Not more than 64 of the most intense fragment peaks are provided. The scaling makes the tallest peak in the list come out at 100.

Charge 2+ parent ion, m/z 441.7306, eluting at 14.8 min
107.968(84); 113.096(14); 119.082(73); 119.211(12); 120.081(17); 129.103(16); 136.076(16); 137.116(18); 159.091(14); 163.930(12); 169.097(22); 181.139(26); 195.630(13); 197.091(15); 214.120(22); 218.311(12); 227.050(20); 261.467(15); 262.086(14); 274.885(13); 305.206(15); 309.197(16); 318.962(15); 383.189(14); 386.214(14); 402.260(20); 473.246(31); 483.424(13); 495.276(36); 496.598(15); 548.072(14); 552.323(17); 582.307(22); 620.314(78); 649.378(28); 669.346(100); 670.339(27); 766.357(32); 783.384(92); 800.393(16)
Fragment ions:
y1 +R[Label:13C(6)] 181.14
y2 +Q 309.20
y3 +W 495.28
y4 +S 582.31
y5 +S 669.35
y6 +N 783.38
b2 +VN 214.12
y6-NH3 766.36
y6-H2O++ 383.19
b2-NH3 197.09
imm W 159.09
Interpretation: VNSSWQR[Label:13C(6)]
How sure: firm
Lower-ranked matches: none in contention
Modified residues: a heavy SILAC label on R7 | Formula: C31[13C]6H57N13O12 | Precursor error: +1.8 ppm | Explained intensity: 37% | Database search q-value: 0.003 | Protein: Pyridoxal phosphate homeostasis protein (PLPBP, O94903) | Species: Homo sapiens

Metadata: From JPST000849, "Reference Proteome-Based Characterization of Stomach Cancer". The analysed material came from Homo sapiens. Conditions of this sample: strain: MKN-74; material: cells; health: stomach cancer; fraction: fraction 7. Protein cleavage by trypsin. These are HCD spectra acquired on Q Exactive.